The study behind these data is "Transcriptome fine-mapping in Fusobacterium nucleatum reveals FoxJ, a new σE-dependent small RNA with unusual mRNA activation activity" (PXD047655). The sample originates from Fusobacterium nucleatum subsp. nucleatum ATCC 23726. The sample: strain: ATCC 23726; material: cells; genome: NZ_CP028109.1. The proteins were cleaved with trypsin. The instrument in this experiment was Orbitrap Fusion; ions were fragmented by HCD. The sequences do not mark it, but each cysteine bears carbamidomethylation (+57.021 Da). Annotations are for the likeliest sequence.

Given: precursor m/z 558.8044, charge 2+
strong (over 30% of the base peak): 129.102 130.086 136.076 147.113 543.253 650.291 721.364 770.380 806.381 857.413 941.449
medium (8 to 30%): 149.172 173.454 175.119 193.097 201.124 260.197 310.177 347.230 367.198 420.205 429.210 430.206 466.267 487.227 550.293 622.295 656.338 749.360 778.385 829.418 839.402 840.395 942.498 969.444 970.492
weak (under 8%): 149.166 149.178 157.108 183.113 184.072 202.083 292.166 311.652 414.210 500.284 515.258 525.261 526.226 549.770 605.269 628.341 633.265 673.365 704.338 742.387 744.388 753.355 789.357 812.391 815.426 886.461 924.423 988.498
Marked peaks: y1 at 147.113; y2 at 260.197; y3 at 347.230; b3 at 414.210; b4 at 543.253; b5 at 656.338; b6 at 770.380; b7 at 857.413; b7^2 at 429.210; b8 at 970.492; y1-H2O at 129.102; y1-NH3 at 130.086; y8-H2O at 942.498; b4-NH3 at 526.226; b6-NH3 at 753.355; b7-H2O at 839.402; b7-H2O^2 at 420.205; a4 at 515.258; a5 at 628.341; a6 at 742.387; a7 at 829.418; precursor-NH3^2 at 550.293
Likeliest peptide: REQELNSLK
Reliability: 99%
Alternatives: none close
Modified residues: none; Formula: C46H81N15O17; Theoretical neutral mass: 1115.5935 Da; Mass error: +0.7 ppm; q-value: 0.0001; Protein match: ATPase (HMPREF0397_1994, D5RFK9); Stretches of unproven order: R1-Q3
Probably co-isolated: RSGEGYVGYK, charge 2, m/z 558.28; its peaks: y2 at 310.177; y3 at 367.198; b4 at 430.206; y4 at 466.267; b5 at 487.227; b6 at 650.291; b7 at 749.360; b8 at 806.381; b9 at 969.444